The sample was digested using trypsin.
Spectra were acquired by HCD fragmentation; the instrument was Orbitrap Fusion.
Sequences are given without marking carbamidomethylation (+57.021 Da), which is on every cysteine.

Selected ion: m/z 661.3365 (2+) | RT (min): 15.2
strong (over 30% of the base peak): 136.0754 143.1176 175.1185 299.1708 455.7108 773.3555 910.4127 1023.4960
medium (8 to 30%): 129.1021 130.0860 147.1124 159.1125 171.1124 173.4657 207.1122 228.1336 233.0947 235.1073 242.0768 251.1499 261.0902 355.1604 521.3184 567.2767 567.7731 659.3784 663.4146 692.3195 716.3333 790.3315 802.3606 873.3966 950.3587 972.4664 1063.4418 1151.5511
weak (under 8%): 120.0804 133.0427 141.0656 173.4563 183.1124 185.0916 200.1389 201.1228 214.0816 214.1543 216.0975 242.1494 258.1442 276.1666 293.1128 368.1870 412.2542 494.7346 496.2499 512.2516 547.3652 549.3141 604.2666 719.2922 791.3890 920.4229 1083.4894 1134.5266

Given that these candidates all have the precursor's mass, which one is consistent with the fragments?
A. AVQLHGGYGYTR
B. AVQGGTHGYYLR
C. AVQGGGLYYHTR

Answer: A, AVQLHGGYGYTR. For the b and y ions, the match counts are 14 for A, 6 for B and 7 for C.

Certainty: 95%
Close rivals: AVQIHGGYGYTR, probability 5%
Fragment assignments, taking the likeliest candidate: y1 at 175.12, y2 at 276.17, y4 at 496.25, y6 at 716.33, y7 at 773.36, y8 at 910.41, y8^2+ at 455.71, y9 at 1023.50, y9^2+ at 512.25, y10 at 1151.55, b2 at 171.11, b3 at 299.17, b4 at 412.25, b5 at 549.31, y10-NH3 at 1134.53, y10-H2O^2+ at 567.28, y10-NH3^2+ at 567.77, a2 at 143.12, a5 at 521.32, int. VQ-CO at 200.14, int. QL-CO at 214.15, int. VQ at 228.13, int. QL at 242.15, int. LH at 251.15, Imm-Y at 136.08